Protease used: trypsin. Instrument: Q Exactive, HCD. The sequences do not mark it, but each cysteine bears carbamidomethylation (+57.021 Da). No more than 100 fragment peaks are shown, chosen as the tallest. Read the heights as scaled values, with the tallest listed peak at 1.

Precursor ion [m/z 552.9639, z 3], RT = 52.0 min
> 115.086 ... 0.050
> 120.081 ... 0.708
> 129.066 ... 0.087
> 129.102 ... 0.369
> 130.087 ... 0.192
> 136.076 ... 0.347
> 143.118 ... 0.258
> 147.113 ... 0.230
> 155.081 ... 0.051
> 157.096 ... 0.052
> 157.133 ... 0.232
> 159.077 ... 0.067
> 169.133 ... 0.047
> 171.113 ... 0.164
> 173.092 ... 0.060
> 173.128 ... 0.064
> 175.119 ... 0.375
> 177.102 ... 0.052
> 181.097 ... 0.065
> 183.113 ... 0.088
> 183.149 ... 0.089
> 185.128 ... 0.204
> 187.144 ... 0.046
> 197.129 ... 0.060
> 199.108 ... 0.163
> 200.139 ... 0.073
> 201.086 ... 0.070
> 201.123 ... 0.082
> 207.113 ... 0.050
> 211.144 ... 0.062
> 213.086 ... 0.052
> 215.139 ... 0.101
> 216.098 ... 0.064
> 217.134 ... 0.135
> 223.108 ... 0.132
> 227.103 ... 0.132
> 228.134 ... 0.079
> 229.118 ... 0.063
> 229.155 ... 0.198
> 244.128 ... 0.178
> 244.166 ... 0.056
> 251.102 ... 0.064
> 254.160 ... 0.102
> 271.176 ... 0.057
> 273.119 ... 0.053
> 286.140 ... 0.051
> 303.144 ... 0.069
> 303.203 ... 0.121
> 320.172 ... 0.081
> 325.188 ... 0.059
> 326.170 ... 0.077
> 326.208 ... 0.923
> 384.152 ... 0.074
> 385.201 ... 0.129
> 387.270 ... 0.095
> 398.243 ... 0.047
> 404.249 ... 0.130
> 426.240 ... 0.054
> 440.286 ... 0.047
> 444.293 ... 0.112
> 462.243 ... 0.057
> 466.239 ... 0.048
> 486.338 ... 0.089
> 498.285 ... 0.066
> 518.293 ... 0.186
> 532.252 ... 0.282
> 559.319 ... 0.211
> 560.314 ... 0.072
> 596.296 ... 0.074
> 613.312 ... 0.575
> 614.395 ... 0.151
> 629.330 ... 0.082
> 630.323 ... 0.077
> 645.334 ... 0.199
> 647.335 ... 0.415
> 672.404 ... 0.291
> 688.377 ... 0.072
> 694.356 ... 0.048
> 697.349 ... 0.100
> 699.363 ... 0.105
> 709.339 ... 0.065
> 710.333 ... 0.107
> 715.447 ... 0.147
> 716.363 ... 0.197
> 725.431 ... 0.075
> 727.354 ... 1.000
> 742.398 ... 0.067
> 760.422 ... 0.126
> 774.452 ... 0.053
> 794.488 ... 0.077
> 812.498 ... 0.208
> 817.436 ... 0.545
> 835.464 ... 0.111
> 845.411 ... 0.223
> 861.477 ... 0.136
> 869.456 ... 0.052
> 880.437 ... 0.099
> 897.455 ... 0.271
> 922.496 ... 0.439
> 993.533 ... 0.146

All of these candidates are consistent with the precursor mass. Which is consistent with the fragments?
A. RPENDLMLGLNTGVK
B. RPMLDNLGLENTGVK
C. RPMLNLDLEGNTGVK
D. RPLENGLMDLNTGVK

Option B, RPMLDNLGLENTGVK.

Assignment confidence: almost certain, 99%
Peaks accounted for: 129.102: y(1)-18, 130.087: y(1)-17, 147.113: y(1), 229.155: y(2)-17, 254.160: b(2), 273.119: int. NTG, 303.203: y(3), 385.201: b(3), 404.249: y(4), 498.285: b(4), 518.293: y(5), 613.312: b(5), 629.330: y(6)-18, 647.335: y(6), 697.349: b(13)-18^2, 699.363: a(6), 709.339: b(6)-18, 710.333: b(6)-17, 727.354: b(6), 760.422: y(7), 817.436: y(8), 880.437: b(8)-17, 897.455: b(8)